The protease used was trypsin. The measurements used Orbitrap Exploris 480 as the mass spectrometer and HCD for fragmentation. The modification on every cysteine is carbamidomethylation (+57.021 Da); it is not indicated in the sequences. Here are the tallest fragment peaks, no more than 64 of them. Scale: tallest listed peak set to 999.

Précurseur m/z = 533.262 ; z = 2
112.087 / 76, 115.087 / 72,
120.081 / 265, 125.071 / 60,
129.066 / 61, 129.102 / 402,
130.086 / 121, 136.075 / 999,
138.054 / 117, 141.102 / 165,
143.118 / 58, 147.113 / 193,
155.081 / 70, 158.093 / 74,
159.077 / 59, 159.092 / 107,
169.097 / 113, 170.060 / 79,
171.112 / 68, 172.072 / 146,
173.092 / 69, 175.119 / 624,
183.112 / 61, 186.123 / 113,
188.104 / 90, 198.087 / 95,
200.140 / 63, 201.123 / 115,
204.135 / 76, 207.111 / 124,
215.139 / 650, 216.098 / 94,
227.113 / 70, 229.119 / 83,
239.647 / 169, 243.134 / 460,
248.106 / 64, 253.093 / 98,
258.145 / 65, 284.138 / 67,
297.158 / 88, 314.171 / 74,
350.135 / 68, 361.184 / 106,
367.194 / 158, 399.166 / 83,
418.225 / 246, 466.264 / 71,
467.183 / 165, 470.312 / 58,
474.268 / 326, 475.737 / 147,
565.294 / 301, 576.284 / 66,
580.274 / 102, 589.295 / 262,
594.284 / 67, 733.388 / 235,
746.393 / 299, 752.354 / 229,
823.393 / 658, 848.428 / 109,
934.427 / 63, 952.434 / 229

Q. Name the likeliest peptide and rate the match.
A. LEAYDLADR (99%)

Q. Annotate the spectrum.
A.
112.087: imm. R-NH3
136.075: imm. Y
158.093: y1-NH3
175.119: y1
201.123: int(DL-CO)
215.139: a2
229.119: int(DL)
243.134: b2
314.171: b3
350.135: int(AYD)
361.184: y3
474.268: y4
589.295: y5
752.354: y6
823.393: y7
934.427: y8-H2O
952.434: y8

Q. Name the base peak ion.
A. The m/z 136.075 peak is imm. Y, meaning the immonium ion of tyrosine.